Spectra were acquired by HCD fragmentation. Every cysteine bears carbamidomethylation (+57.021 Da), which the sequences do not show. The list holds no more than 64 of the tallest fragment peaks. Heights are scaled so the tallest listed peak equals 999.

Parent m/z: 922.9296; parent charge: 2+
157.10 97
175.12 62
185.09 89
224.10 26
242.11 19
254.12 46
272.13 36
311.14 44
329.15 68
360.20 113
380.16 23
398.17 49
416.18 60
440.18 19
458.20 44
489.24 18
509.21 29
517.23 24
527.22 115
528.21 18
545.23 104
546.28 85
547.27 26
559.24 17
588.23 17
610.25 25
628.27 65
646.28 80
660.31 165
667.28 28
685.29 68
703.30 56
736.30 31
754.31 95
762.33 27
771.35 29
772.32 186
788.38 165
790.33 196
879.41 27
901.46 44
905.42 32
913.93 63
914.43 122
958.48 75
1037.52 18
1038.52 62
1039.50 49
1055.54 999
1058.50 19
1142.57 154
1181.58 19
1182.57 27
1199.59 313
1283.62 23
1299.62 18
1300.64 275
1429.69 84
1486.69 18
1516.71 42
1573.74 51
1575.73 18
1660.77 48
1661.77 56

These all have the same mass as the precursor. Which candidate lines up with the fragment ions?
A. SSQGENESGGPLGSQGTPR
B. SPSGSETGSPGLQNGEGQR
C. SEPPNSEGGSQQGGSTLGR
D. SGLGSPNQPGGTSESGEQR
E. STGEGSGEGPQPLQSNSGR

B fits best. In terms of matched b and y ions, the counts are 2 for A, 24 for B, 2 for C, 3 for D and 2 for E.

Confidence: firm
Marked peaks: 175.12 = y1; 360.20 = y3; 489.24 = y4; 660.31 = y6; 788.38 = y7; 901.46 = y8; 958.48 = y9; 1055.54 = y10; 1142.57 = y11; 1199.59 = y12; 1300.64 = y13; 1429.69 = y14; 1516.71 = y15; 1573.74 = y16; 1660.77 = y17; 879.41 = y18^2; 185.09 = b2; 272.13 = b3; 329.15 = b4; 416.18 = b5; 545.23 = b6; 646.28 = b7; 703.30 = b8; 790.33 = b9; 771.35 = y7-17; 1037.52 = y10-18; 1038.52 = y10-17; 1181.58 = y12-18; 1182.57 = y12-17; 1283.62 = y13-17; 254.12 = b3-18; 311.14 = b4-18; 398.17 = b5-18; 527.22 = b6-18; 628.27 = b7-18; 685.29 = b8-18; 772.32 = b9-18; 157.10 = a2; 517.23 = a6; 762.33 = a9; 913.93 = prec-18^2; 224.10 = internal PSG-18; 242.11 = internal PSG; 458.20 = internal PSGSE; 559.24 = internal PSGSET; 914.43 = prec-18^2 isotope; 1661.77 = y17 isotope